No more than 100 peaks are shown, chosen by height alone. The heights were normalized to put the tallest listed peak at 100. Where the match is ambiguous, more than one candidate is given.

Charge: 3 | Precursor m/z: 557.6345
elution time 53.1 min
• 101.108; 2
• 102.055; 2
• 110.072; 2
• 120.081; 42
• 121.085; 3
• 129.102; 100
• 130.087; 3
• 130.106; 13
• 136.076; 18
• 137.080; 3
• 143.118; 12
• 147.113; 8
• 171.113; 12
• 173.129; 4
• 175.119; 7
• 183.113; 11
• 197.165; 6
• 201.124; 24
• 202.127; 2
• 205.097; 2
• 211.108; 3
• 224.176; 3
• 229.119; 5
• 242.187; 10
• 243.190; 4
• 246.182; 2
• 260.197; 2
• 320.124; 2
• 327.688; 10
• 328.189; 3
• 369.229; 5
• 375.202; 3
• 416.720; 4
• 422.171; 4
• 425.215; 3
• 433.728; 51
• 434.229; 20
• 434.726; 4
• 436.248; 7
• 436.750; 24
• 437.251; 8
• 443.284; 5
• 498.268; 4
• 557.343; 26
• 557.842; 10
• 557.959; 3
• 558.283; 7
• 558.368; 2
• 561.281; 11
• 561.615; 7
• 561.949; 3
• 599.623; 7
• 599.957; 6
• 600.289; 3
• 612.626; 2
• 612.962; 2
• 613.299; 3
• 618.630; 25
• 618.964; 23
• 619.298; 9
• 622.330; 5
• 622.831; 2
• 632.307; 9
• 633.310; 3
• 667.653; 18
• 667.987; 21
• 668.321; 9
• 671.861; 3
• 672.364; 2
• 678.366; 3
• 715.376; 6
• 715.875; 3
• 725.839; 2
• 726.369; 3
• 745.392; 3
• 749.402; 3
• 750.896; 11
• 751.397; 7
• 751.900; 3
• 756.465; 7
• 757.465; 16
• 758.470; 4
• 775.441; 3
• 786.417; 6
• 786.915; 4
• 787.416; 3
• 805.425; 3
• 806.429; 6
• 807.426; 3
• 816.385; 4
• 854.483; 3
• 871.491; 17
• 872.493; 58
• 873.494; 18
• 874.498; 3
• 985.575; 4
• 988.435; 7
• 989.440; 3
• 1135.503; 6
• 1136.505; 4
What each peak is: 147.113 y1+ +K | 422.171 y3+ +C(+57.02)D | 632.307 y5+ +PI | 745.392 y6+ +L | 622.330 y11++ | 671.861 y12++ +V | 715.376 y13++ +S | 750.896 y14++ +A | 786.417 y15++ +A | 171.113 b2+ +VA | 129.102 y1-H2O+ | 130.087 y1-NH3+ | 143.118 a2+ | 101.108 imm K | 130.106 y1-H2O+ 13C | 622.831 y11++ 13C | 633.310 y5+ 13C | 672.364 y12++ 13C | 715.875 y13++ 13C | 751.397 y14++ 13C | 751.900 y14++ 13C2 | 786.915 y15++ 13C | 787.416 y15++ 13C2
Peptide matches:
1) VAASVGNAQKLPIC(+57.02)DK (prob. 0.90)
Modifications: carbamidomethylation on C14 | Elemental formula: C71H123N21O23S | Cleavages seen: 9 of 15 | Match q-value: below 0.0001 | Precursor neutral mass: 1669.882 Da

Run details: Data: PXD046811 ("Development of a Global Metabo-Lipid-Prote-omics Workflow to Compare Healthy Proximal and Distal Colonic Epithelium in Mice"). Source organism: Mus musculus. Experimental condition: genotype: wild type; health: healthy. The enzyme used for digestion was trypsin. Instrument: Q Exactive HF-X; fragmentation: HCD.